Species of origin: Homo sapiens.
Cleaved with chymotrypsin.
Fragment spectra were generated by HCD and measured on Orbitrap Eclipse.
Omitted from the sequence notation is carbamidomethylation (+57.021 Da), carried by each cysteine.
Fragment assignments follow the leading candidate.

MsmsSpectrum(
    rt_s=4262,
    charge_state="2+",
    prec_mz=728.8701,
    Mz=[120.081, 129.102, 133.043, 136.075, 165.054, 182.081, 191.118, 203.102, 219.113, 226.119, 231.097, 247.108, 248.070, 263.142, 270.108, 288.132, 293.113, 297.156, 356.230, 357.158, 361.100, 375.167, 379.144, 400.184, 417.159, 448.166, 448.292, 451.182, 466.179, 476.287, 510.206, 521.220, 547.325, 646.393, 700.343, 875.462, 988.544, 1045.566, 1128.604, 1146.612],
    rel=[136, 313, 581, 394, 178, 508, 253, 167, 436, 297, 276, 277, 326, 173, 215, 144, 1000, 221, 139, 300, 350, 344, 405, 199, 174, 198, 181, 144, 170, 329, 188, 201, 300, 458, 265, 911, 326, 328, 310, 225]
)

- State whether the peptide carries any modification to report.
  No modifications to list.

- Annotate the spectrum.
    293.113 y2-H2O
  875.462 b8
  182.081 y1
  646.393 b6
  136.075 imm Y
  476.287 b4
  1045.566 b10
  988.544 b9
  1128.604 b11-H2O
  547.325 b5
  231.097 int TE
  1146.612 b11
  400.184 int AVND
  448.292 a4
  203.102 int TE-CO
  451.182 y4-H2O

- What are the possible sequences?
  * KYAIAVNDLGTEY (confidence 0.99)